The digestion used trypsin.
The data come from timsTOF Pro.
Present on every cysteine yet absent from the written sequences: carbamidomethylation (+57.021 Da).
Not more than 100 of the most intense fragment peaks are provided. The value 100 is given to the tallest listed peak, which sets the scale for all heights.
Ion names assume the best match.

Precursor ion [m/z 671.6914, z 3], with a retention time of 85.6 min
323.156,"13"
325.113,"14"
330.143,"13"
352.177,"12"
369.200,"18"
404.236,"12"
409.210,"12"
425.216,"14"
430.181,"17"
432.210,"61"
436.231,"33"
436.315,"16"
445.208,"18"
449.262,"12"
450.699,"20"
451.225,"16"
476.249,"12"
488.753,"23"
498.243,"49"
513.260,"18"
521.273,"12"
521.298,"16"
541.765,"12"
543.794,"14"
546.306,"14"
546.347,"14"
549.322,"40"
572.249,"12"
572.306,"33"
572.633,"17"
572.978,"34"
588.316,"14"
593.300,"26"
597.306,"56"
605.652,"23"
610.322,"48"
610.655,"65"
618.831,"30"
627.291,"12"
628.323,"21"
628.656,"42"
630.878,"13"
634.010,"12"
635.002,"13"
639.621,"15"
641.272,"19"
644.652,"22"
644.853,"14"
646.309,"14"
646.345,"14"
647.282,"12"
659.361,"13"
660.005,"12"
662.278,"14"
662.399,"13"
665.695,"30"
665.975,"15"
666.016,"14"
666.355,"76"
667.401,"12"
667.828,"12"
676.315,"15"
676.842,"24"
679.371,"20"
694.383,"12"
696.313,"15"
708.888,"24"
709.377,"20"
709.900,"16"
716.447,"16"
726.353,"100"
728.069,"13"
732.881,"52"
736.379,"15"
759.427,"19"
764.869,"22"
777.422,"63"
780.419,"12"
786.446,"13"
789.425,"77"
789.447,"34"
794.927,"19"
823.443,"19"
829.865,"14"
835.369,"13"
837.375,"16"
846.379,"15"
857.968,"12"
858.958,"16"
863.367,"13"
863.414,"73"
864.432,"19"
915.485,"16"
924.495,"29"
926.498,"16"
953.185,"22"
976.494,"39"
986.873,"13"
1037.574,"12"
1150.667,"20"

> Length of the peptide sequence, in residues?
The peptide is 17 residues long.

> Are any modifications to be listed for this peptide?
No reportable modification.

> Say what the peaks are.
ion	m/z
y6	726.353
y13^2+	789.425
y7	863.414
b7	777.422
y7^2+	432.210
y5	597.306
y12^2+	732.881
y4	498.243
y10-NH3^2+	610.322
b5	549.322
y8	976.494
b4	436.231
y14^3+	572.306
precursor-H2O^3+	665.695
y10^2+	618.831
b8	924.495
b12^2+	708.888
y8^2+	488.753
b10	1150.667
b7-H2O	759.427
y3	369.200
y7-NH3	846.379
precursor-NH3^3+	666.016
b6	662.399
y14^2+	857.968
y11-NH3^2+	667.828
y3-NH3	352.177
b9	1037.574
y13-H2O^2+	780.419

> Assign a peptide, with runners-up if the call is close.
IANHILDFILHEVEHGR - 99%